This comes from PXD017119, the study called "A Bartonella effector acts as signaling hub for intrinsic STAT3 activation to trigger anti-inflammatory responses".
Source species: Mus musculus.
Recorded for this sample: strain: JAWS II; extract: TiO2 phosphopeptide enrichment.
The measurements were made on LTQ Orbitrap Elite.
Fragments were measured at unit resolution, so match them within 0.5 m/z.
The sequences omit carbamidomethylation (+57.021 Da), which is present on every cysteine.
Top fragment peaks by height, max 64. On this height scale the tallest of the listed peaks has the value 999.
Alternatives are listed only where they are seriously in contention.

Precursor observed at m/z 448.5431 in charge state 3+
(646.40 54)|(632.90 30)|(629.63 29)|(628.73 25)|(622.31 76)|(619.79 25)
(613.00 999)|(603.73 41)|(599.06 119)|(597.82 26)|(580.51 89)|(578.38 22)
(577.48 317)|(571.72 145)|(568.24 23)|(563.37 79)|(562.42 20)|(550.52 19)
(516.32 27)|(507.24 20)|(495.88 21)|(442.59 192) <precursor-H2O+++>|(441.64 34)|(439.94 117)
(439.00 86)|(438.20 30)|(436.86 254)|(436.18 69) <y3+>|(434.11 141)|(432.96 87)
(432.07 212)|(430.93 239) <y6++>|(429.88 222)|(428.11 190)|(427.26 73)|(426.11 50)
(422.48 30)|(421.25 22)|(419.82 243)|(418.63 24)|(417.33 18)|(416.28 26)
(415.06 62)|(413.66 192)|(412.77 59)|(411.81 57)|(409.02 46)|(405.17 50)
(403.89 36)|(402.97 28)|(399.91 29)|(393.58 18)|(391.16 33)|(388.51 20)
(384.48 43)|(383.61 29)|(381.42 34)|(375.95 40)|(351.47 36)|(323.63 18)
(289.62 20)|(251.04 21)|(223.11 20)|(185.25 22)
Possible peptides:
1) LTRLES[+79.9663]QM[+15.9949]NR (95%)
Chemical formula: C50H91N18O21PS; Calculated monoisotopic mass: 1342.6065 Da; Share of listed intensity explained: 9%; Bonds covered: 2 of 9; From protein: Cyclic nucleotide-gated channel alpha-3 (Cnga3, Q9JJZ8); Protein positions: 603-612; Taxon: Mus musculus; Precursor neutral mass: 1342.607 Da